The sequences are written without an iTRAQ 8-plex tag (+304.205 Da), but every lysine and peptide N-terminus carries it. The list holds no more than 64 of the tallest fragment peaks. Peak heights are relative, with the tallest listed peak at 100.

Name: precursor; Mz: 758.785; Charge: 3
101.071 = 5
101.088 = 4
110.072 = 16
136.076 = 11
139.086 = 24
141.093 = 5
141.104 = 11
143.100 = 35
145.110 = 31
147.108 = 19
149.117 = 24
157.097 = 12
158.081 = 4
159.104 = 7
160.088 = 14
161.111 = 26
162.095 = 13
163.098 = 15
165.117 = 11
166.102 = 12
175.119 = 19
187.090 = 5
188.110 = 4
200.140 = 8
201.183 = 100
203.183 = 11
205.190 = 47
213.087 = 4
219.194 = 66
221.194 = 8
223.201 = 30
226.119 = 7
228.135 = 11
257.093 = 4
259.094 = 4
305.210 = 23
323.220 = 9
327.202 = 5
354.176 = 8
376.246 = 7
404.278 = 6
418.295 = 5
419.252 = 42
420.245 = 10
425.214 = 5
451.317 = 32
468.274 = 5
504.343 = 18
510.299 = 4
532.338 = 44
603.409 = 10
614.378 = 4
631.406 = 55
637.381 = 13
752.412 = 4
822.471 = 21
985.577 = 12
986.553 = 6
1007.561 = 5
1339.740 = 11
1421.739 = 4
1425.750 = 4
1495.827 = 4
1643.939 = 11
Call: NLVPQQALVVRDGEK
Conf.: near certain, 99%
Molecular formula: C86[13C]14H172N28[15N]2O29; Calculated monoisotopic mass: 2273.3317 Da; Explained intensity: 29%; Measured neutral mass: 2273.333 Da; Order not shown by the fragments: P4-R11, G13-E14
Peak annotations: 101.071: imm. Q, 305.210: whole tag, 354.176: internal PQQ, 419.252: b1, 425.214: internal PQQA, 451.317: y1, 504.343: a2, 532.338: b2, 603.409: a3, 614.378: b3-NH3, 631.406: b3, 637.381: y3, 752.412: y4, 822.471: y12^2, 1643.939: y12

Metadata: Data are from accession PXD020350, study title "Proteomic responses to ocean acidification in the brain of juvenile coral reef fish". The sample originates from Acanthochromis polyacanthus. The proteins had been digested by trypsin. Acquisition was done on Q Exactive HF.